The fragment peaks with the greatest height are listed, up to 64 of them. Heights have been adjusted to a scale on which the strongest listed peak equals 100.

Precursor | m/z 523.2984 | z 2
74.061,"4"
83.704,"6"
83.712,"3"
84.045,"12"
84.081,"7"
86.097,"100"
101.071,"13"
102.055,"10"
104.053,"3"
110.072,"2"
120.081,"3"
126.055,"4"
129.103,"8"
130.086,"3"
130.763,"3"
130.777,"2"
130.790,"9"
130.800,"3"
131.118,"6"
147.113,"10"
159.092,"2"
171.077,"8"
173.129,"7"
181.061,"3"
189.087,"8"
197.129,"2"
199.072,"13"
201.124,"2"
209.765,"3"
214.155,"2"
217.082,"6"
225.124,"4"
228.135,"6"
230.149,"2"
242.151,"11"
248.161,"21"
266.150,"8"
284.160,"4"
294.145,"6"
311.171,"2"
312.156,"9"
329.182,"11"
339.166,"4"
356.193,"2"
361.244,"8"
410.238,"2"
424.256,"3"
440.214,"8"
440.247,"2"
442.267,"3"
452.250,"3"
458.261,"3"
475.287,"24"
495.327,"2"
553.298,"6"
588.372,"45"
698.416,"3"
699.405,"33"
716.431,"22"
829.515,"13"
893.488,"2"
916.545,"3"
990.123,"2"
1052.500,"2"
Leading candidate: ESLQLNLTK
How sure: 99%
Modifications: none
Elemental formula: C45H80N12O16
Calculated monoisotopic mass: 1044.5815 Da
Precursor mass error: +0.7 ppm
Intensity explained: 81%
Backbone bonds with an ion: 8 of 8
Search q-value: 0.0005
Source protein: Microtubule-associated protein RP/EB family member 1 (MAPRE1, Q15691)
Protein positions: 26-34
Precursor neutral mass: 1044.582 Da
Stretches of unproven order: none
Labelled peaks:
| m/z | ion |
|---|---|
| 74.061 | imm(T) |
| 84.045 | imm(E-H2O) |
| 84.081 | imm(K-NH3) |
| 86.097 | imm(L/I) |
| 101.071 | imm(Q) |
| 102.055 | a1 |
| 129.103 | y1-H2O |
| 130.086 | y1-NH3 |
| 147.113 | y1 |
| 173.129 | int(SL-CO) |
| 189.087 | a2 |
| 199.072 | b2-H2O |
| 201.124 | int(SL) |
| 214.155 | int(LQ-CO) |
| 217.082 | b2 |
| 228.135 | int(LN) |
| 230.149 | y2-H2O |
| 242.151 | int(LQ) |
| 248.161 | y2 |
| 311.171 | int(SLQ-H2O) |
| 312.156 | b3-H2O |
| 329.182 | int(SLQ) |
| 356.193 | int(QLN) |
| 361.244 | y3 |
| 440.214 | b4-H2O |
| 442.267 | int(SLQL) |
| 458.261 | y4-NH3 |
| 475.287 | y4 |
| 553.298 | b5-H2O |
| 588.372 | y5 |
| 698.416 | y6-H2O |
| 699.405 | y6-NH3 |
| 716.431 | y6 |
| 829.515 | y7 |
| 916.545 | y8 |

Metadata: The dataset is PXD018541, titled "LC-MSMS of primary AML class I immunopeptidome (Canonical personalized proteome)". Source species: Homo sapiens. Conditions of this sample: material: leukemic blasts; clinical group: acute myeloid leukemia; extract: MHC class I peptides. Proteolytic digestion was not part of the sample preparation. Mass spectrometer: Q Exactive HF.